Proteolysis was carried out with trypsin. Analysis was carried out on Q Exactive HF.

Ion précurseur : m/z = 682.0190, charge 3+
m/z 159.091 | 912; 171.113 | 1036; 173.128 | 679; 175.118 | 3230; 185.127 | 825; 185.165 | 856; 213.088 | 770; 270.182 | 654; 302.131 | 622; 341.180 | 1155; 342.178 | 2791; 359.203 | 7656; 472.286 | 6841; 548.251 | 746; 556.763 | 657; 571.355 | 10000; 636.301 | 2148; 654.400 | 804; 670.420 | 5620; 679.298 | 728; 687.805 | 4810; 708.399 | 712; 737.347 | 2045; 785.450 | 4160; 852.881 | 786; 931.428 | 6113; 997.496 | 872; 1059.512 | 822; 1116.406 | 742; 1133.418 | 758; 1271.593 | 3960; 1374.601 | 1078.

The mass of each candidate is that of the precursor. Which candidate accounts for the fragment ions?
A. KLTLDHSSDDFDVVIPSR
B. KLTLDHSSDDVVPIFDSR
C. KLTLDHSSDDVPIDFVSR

Select A (KLTLDHSSDDFDVVIPSR).

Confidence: 99%
Assigned peaks: 175.118 is y1, 342.178 is y3-NH3, 359.203 is y3, 472.286 is y4, 548.251 is b10-NH3++, 556.763 is b10++, 571.355 is b5, 670.420 is y6, 679.298 is b12-NH3++, 687.805 is b12++, 708.399 is b6, 737.347 is b13++, 785.450 is y7, 997.496 is b9, 1374.601 is b12